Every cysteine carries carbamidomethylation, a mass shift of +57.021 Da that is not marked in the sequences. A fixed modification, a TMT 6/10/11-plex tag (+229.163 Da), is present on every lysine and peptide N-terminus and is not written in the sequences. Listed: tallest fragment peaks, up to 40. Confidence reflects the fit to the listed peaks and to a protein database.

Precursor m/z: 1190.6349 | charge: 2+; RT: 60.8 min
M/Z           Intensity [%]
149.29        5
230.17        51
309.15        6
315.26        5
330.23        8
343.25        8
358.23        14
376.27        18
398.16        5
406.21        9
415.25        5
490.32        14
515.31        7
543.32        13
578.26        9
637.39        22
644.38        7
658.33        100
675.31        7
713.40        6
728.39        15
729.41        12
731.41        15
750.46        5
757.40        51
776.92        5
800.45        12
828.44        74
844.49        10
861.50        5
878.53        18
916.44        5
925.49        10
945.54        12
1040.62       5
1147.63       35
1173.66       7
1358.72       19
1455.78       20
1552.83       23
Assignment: QGQDVAPPPNPGDQIFNK (prob. 99%)
Mods: only the fixed ones
Molecular formula: C100[13C]8H168N26[15N]2O32
Calculated monoisotopic mass: 2379.2589 Da
Precursor mass error: -1.5 ppm
Matched intensity: 85%
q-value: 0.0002
Precursor neutral mass: 2379.255 Da
Residues the ladder does not order: Q3-D4, P9-N10, P11-D13
Fragment assignments:
ion	m/z
b4	658.33
b6	828.44
b5	757.40
whole tag	230.17
y8	1147.63
y12	1552.83
y3	637.39
y11	1455.78
y10	1358.72
y5	878.53
y1	376.27
y11++	728.39
y2	490.32
b1	358.23
a5	729.41
a6	800.45
b7	925.49
internal PPNPGD	578.26
internal PPPN	406.21
a1	330.23
a3	515.31
internal PPN	309.15
y5-NH3	861.50
internal PGDQ	398.16
y12++	776.92
y4	750.46
b2	415.25

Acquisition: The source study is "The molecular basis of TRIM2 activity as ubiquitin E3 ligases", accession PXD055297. The study's record names Homo sapiens and Mus musculus. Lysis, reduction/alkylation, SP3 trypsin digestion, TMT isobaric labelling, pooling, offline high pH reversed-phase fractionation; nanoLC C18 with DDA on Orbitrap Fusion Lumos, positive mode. Conditions of this sample: method: TMT isobaric labelling, high pH reversed-phase fractionation, nanoLC-MS/MS DDA; fraction: fraction 10. Digestion enzyme: trypsin. Dissociation method: HCD.